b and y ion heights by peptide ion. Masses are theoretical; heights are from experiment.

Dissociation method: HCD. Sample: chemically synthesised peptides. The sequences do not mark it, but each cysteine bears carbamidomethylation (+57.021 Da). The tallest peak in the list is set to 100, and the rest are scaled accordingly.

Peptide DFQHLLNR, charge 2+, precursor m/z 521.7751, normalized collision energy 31
BEGIN PEAKS
175.119   14 "y1+"
263.103   18 "b2+"
289.162   17 "y2+"
326.698   44 "y5++"
390.727   10 "y6++"
391.161   7 "b3+"
402.246   50 "y3+"
464.262   22 "y7++"
515.330   77 "y4+"
528.220   18 "b4+"
641.304   11 "b5+"
652.389   100 "y5+"
754.388   4 "b6+"
780.448   28 "y6+"
868.431   2 "b7+"
END PEAKS

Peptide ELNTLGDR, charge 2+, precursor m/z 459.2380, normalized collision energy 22
BEGIN PEAKS
175.119   5 "y1+"
230.629   1 "y4++"
243.134   17 "b2+"
281.153   1 "y5++"
290.146   5 "y2+"
338.175   9 "y6++"
347.167   100 "y3+"
357.177   3 "b3+"
394.717   2 "y7++"
458.225   3 "b4+"
460.251   47 "y4+"
561.299   28 "y5+"
571.309   1 "b5+"
675.342   49 "y6+"
788.426   1 "y7+"
END PEAKS

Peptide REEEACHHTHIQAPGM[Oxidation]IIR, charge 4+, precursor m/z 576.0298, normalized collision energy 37
BEGIN PEAKS
175.119   22 "y1+"
288.203   5 "y2+"
351.702   41 "y6++"
401.287   7 "y3+"
429.848   10 "b10+++"
456.685   3 "b7++"
467.542   8 "b11+++"
510.229   36 "b12+++"
525.215   22 "b8++"
533.908   6 "b13+++"
544.236   16 "b4+"
575.738   22 "b9++"
576.321   42 "y10++"
585.266   4 "b15+++"
605.344   25 "y5+"
615.273   12 "b5+"
644.268   100 "b10++"
700.810   32 "b11++"
702.397   52 "y6+"
764.839   25 "b12++"
773.434   14 "y7+"
775.304   18 "b6+"
800.358   13 "b13++"
901.492   6 "y8+"
912.363   23 "b7+"
1049.422   10 "b8+"
1150.469   8 "b9+"
END PEAKS

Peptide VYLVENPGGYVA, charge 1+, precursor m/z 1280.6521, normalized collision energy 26
BEGIN PEAKS
189.123   1 "y2+"
263.139   5 "b2+"
352.187   1 "y3+"
376.223   14 "b3+"
475.292   5 "b4+"
563.282   100 "y6+"
604.334   6 "b5+"
677.325   15 "y7+"
718.377   15 "b6+"
806.368   3 "y8+"
815.430   3 "b7+"
872.451   3 "b8+"
905.436   2 "y9+"
929.473   8 "b9+"
1018.520   2 "y10+"
1092.536   14 "b10+"
1191.604   6 "b11+"
END PEAKS

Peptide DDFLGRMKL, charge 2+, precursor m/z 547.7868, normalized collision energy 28
BEGIN PEAKS
132.102   43 "y1+"
231.061   34 "b2+"
260.197   16 "y2+"
359.226   8 "y6++"
378.130   64 "b3+"
391.237   36 "y3+"
432.760   77 "y7++"
482.239   16 "b8++"
490.273   28 "y8++"
604.360   100 "y5+"
717.444   61 "y6+"
835.377   13 "b7+"
864.512   19 "y7+"
963.472   22 "b8+"
END PEAKS

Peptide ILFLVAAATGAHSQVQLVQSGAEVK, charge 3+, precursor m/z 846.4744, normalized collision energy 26
BEGIN PEAKS
147.113   7 "y1+"
227.175   14 "b2+"
374.244   24 "b3+"
487.328   8 "b4+"
586.396   4 "b5+"
590.314   6 "y6+"
718.373   4 "y7+"
819.434   16 "y16++"
869.958   17 "y17++"
905.476   26 "y18++"
940.995   47 "y19++"
976.513   100 "y20++"
1026.048   64 "y21++"
1082.590   22 "y22++"
1156.124   43 "y23++"
END PEAKS

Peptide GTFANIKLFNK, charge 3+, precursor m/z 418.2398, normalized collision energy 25
BEGIN PEAKS
131.081   21 "y2++"
147.113   4 "y1+"
159.076   15 "b2+"
261.156   5 "y2+"
261.158   5 "y4++"
325.205   1 "y5++"
381.747   1 "y6++"
408.224   5 "y3+"
438.769   12 "y7++"
474.287   41 "y8++"
521.308   9 "y4+"
547.821   100 "y9++"
553.803   1 "b10++"
598.345   1 "y10++"
649.403   10 "y5+"
762.487   4 "y6+"
876.530   7 "y7+"
947.567   2 "y8+"
END PEAKS

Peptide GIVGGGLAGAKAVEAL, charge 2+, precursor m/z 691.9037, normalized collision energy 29
BEGIN PEAKS
132.102   54 "y1+"
171.113   100 "b2+"
203.139   60 "y2+"
270.181   35 "b3+"
327.203   17 "b4+"
332.182   15 "y3+"
384.224   20 "b5+"
431.250   4 "y4+"
441.246   24 "b6+"
476.782   6 "b12++"
500.295   2 "y11++"
554.330   19 "b7+"
557.317   4 "y13++"
590.838   7 "b14++"
606.851   11 "y14++"
625.367   19 "b8+"
626.356   15 "b15++"
630.382   25 "y6+"
682.388   5 "b9+"
701.419   12 "y7+"
753.425   9 "b10+"
758.441   75 "y8+"
829.478   78 "y9+"
881.520   21 "b11+"
942.562   15 "y10+"
952.557   28 "b12+"
999.583   22 "y11+"
1051.626   40 "b13+"
1056.605   29 "y12+"
1113.626   91 "y13+"
1180.668   32 "b14+"
1212.695   16 "y14+"
1251.706   9 "b15+"
END PEAKS

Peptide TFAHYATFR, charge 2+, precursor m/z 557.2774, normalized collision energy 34
BEGIN PEAKS
175.119   27 "y1+"
249.123   29 "b2+"
320.160   5 "b3+"
322.187   2 "y2+"
397.701   61 "y6++"
423.235   10 "y3+"
433.219   22 "y7++"
457.219   8 "b4+"
494.272   45 "y4+"
506.754   4 "y8++"
620.283   3 "b5+"
657.336   100 "y5+"
691.320   2 "b6+"
794.394   36 "y6+"
865.432   46 "y7+"
END PEAKS

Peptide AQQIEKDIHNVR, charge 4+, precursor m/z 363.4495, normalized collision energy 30
BEGIN PEAKS
175.119   21 "y1+"
200.103   11 "b2+"
263.148   92 "y4++"
274.187   16 "y2+"
319.690   70 "y5++"
328.162   7 "b3+"
355.189   1 "b9+++"
375.212   4 "y9+++"
377.204   15 "y6++"
388.230   100 "y3+"
441.246   38 "b4+"
441.251   38 "y7++"
505.773   27 "y8++"
525.289   76 "y4+"
562.315   15 "y9++"
638.373   25 "y5+"
753.400   36 "y6+"
881.495   8 "y7+"
1010.538   2 "y8+"
END PEAKS

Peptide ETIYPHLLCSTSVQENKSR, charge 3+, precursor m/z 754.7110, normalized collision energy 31
BEGIN PEAKS
175.119   9 "y1+"
231.098   21 "b2+"
252.648   1 "y4++"
262.151   8 "y2+"
344.182   14 "b3+"
381.199   3 "y6++"
390.246   4 "y3+"
430.733   5 "y7++"
474.249   6 "y8++"
504.289   13 "y4+"
507.245   3 "b4+"
524.773   2 "y9++"
568.289   4 "y10++"
633.331   21 "y5+"
648.304   7 "y11++"
704.846   11 "y12++"
741.357   2 "b6+"
751.371   5 "b13++"
761.388   55 "y13++"
761.390   55 "y6+"
829.918   33 "y14++"
854.441   4 "b7+"
860.458   17 "y7+"
878.444   100 "y15++"
947.490   18 "y8+"
959.976   22 "y16++"
967.525   3 "b8+"
1016.518   8 "y17++"
1048.538   8 "y9+"
1067.042   2 "y18++"
1135.570   9 "y10+"
1295.601   12 "y11+"
1408.685   10 "y12+"
1521.769   4 "y13+"
END PEAKS

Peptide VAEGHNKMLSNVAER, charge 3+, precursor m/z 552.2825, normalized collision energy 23
BEGIN PEAKS
171.113   48 "b2+"
175.119   10 "y1+"
294.659   4 "y5++"
300.155   8 "b3+"
304.162   3 "y2+"
338.175   3 "y6++"
368.690   8 "b7++"
375.199   53 "y3+"
394.717   4 "y7++"
434.211   27 "b8++"
460.237   8 "y8++"
474.267   23 "y4+"
490.753   62 "b9++"
494.236   8 "b5+"
534.269   36 "b10++"
581.306   16 "y10++"
588.310   32 "y5+"
591.290   14 "b11++"
640.824   25 "b12++"
649.835   22 "y11++"
675.342   76 "y6+"
676.343   20 "b13++"
678.346   64 "y12++"
736.374   8 "b7+"
740.864   3 "b14++"
742.867   100 "y13++"
778.386   72 "y14++"
788.426   32 "y7+"
867.414   7 "b8+"
919.467   10 "y8+"
END PEAKS

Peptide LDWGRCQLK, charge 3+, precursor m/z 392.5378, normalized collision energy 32
BEGIN PEAKS
147.113   100 "y1+"
229.118   7 "b2+"
260.197   20 "y2+"
381.208   24 "y6++"
474.248   45 "y7++"
531.761   27 "y8++"
761.409   33 "y6+"
916.409   5 "b7+"
END PEAKS

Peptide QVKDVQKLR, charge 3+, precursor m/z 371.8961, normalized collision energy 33
BEGIN PEAKS
175.119   100 "y1+"
288.203   65 "y2+"
416.298   96 "y3+"
443.777   14 "y7++"
471.256   6 "b4+"
544.357   44 "y4+"
643.425   15 "y5+"
758.452   25 "y6+"
END PEAKS